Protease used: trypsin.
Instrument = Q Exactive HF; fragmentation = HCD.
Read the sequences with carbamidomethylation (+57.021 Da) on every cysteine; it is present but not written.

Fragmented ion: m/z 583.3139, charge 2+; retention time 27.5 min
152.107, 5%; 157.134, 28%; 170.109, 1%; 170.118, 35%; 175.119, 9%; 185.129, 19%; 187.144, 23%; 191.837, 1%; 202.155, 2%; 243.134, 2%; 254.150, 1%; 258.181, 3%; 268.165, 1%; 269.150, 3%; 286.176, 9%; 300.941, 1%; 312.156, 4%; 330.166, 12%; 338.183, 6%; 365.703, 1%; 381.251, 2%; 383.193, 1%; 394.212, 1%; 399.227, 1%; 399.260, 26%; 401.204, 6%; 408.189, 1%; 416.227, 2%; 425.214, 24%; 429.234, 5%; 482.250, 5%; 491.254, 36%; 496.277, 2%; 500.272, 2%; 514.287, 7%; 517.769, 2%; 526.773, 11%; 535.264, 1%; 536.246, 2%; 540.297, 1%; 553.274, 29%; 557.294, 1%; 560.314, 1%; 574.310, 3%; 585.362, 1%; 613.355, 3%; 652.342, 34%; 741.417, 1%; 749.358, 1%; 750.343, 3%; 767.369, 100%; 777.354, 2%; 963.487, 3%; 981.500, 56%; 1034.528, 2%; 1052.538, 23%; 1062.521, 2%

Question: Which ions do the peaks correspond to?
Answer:
- y1 +R, 175.119
- y2 +Y, 338.183
- y3 +S, 425.214
- y4 +Q, 553.274
- y5 +V, 652.342
- y6 +D, 767.369
- y7 +K[+86.0368], 981.500
- y7²⁺, 491.254
- y8 +A, 1052.538
- y8²⁺, 526.773
- b2 +LA, 185.129
- b3 +K[+86.0368], 399.260
- b4 +D, 514.287
- b5 +V, 613.355
- b6 +Q, 741.417
- y3-NH3, 408.189
- y4-H2O, 535.264
- y4-NH3, 536.246
- y6-H2O, 749.358
- y6-NH3, 750.343
- y7-H2O, 963.487
- y7-H2O²⁺, 482.250
- y8-H2O, 1034.528
- y8-H2O²⁺, 517.769
- b3-H2O, 381.251
- b4-H2O, 496.277
- a2, 157.134
- a5, 585.362
- precursor-H2O²⁺, 574.310
- internal AK[+86.0368]-CO, 258.181
- internal AK[+86.0368], 286.176
- internal K[+86.0368]D, 330.166
- internal AK[+86.0368]D, 401.204
- internal K[+86.0368]DV, 429.234
- internal AK[+86.0368]DV, 500.272
- internal K[+86.0368]DVQ, 557.294

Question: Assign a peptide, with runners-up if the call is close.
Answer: LAK[+86.0368]DVQSYR (90%)

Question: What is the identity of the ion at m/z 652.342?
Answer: mz=652.342; ion=y5; description=the last 5 residues (VQSYR), charge 1+